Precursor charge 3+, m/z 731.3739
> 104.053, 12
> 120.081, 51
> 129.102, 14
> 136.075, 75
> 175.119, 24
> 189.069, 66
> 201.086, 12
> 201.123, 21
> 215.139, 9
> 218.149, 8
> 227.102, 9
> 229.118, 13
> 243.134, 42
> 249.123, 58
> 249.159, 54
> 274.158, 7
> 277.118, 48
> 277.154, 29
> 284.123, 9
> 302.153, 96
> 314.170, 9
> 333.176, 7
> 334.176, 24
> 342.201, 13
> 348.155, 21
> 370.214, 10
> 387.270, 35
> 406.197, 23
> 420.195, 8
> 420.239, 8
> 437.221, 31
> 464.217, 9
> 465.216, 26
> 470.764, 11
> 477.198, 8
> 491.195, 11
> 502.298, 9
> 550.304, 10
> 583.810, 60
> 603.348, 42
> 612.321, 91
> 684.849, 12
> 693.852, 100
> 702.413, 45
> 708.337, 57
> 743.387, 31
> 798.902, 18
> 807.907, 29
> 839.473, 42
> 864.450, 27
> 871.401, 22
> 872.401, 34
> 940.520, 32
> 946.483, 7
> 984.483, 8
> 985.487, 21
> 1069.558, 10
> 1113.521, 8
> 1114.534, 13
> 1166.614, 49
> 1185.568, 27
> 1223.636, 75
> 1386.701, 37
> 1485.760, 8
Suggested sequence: MGLYIEVYGPETHVTDIVR, confident
Modifications: none; Molecular formula: C99H154N24O30S; Precursor error: +0.7 ppm; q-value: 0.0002; Observed mass: 2191.100 Da
Peak annotations: y12++ 693.852 | b3+ 302.153 | y11++ 612.321 | y11+ 1223.636 | imm(Y) 136.075 | b2+ 189.069 | y10++ 583.810 | int(LY-CO) 249.159 | y10+ 1166.614 | y6+ 702.413 | int(IE) 243.134 | y7+ 839.473 | y5+ 603.348 | y12+ 1386.701 | y3+ 387.270 | y8+ 940.520 | a4+ 437.221 | y13++ 743.387 | y14++ 807.907 | int(LY) 277.154 | y15++ 864.450 | b4+ 465.216 | y1+ 175.119 | int(GLY) 334.176 | int(YIE) 406.197 | int(VT) 201.123 | y14-H2O++ 798.902 | int(IEV) 342.201 | int(EV) 229.118 | y12-H2O++ 684.849 | imm(M) 104.053 | y8++ 470.764 | y9+ 1069.558 | int(IE-CO) 215.139 | int(PE) 227.102 | y4+ 502.298 | int(GPE) 284.123 | y7++ 420.239 | y13+ 1485.760 | a3+ 274.158
Likely co-fragmented peptide: FEAELYPFMDAK (2+), giving y2+ 218.149 | b2+ 277.118 | y3+ 333.176 | b3+ 348.155 | y4+ 464.217 | b4+ 477.198 | y6+ 708.337 | y7+ 871.401 | y8+ 984.483 | y9+ 1113.521

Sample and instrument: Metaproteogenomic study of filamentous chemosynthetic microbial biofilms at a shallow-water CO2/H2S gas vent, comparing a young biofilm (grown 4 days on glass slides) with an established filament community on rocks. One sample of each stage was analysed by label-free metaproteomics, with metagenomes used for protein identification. Sample conditions: organism: microbial mat metagenome (Epsilon- and Gammaproteobacteria); material: filamentous microbial biofilm; setting: shallow-water marine gas vent, about 3 m depth; extract: total protein, Laemmli buffer and urea, in-gel trypsin digest; method: label-free nanoLC-MS/MS, C18, Q Exactive HF, data-dependent acquisition. Enzyme: trypsin.